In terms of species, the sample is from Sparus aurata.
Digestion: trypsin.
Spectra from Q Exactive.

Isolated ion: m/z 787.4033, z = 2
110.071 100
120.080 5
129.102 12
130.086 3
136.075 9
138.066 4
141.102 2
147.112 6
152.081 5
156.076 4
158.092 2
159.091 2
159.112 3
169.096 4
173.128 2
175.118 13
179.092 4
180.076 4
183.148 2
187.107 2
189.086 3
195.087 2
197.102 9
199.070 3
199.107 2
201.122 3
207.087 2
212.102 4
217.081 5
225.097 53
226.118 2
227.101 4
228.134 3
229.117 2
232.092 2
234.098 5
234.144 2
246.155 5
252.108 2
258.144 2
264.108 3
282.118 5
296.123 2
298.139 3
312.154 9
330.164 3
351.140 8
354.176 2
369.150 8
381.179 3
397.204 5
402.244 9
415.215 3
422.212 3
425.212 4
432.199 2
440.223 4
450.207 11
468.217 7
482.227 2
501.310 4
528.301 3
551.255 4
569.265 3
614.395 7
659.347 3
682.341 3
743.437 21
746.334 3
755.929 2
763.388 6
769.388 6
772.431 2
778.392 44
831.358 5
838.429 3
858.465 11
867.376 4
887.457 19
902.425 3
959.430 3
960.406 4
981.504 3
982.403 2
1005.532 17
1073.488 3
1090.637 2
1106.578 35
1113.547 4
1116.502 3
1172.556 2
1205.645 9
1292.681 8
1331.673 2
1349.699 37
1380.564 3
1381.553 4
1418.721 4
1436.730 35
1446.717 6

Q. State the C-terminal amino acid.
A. Residue: arginine (R).

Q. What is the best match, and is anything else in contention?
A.
#1 HSGSVTFDEIVGVAR, probability 0.99

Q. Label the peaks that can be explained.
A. H immonium 110.071; F immonium 120.080; y1-NH3 158.092; internal-SV-CO 159.112; internal-SV-H2O 169.096; internal-VT-CO 173.128; y1 175.118; internal-SV 187.107; a2 197.102; internal-VT 201.122; b2-H2O 207.087; b2 225.097; internal-GVA 228.134; internal-SGS 232.092; y2 246.155; b3-H2O 264.108; b3 282.118; b4-H2O 351.140; b4 369.150; y4 402.244; a5 440.223; b5-H2O 450.207; b5 468.217; y5 501.310; b6-H2O 551.255; b6 569.265; y6 614.395; y7 743.437; p-H2O 2+ 778.392; b8 831.358; y8 858.465; b9 960.406; y9 1005.532; b10 1073.488; y10 1106.578; b11 1172.556; y11 1205.645; y12 1292.681; y13 1349.699; y14-H2O 1418.721; y14 1436.730
Probable second peptide in the scan: RPELYLDPESEEGVTYTSM[Oxidation]K [z=3] - y1 147.112; y3 381.179; y4 482.227; b5 659.347; y6 746.334; b6 772.431; b7 887.457; y8 902.425; b9 1113.547